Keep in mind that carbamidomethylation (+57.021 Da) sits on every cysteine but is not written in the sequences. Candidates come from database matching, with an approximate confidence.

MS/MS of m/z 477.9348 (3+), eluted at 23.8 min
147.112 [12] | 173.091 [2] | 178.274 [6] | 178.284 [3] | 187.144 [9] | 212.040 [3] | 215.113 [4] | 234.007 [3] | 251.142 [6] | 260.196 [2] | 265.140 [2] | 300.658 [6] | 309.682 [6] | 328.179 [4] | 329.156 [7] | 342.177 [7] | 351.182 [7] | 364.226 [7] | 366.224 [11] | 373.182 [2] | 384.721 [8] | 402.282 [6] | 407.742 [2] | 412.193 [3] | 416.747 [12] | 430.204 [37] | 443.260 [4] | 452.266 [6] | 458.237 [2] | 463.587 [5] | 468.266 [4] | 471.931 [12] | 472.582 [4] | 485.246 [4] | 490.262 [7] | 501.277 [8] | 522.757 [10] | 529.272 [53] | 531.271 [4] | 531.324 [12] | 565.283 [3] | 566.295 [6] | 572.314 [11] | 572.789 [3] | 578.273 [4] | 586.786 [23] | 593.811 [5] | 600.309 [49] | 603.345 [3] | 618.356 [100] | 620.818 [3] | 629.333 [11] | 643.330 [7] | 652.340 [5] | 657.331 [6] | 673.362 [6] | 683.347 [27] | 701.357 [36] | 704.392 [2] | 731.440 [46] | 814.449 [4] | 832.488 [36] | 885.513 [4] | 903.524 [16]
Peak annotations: y1 147.112, y3 402.282, y4 531.324, y5 618.356, y5++ 309.682, y6 731.440, y6++ 366.224, y7 832.488, y7++ 416.747, y8 903.524, y8++ 452.266, b3 329.156, b4 430.204, b5 529.272, b5++ 265.140, b6 600.309, b6++ 300.658, b7 701.357, b7++ 351.182, b11++ 593.811, y7-H2O++ 407.742, y8-H2O 885.513, y8-H2O++ 443.260, b4-H2O 412.193, b7-H2O 683.347, b7-H2O++ 342.177, a5 501.277, a6 572.314, a7 673.362, prec-H2O+++ 471.931, int(AT) 173.091, int(SER) 373.182
First choice: RGDTVATLSERVK, confident
Molecular formula: C59H106N20O21; Precursor error: -1.1 ppm; Share of listed intensity explained: 76%; Backbone bonds with an ion: 10 of 12; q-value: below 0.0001

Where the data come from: The study's record names Homo sapiens and Mus musculus. Conditions of this sample: genotype: JMJD5 catalytically dead mutant. Proteins were proteolysed with trypsin. Acquisition details: instrument Orbitrap Fusion Lumos, fragmentation HCD.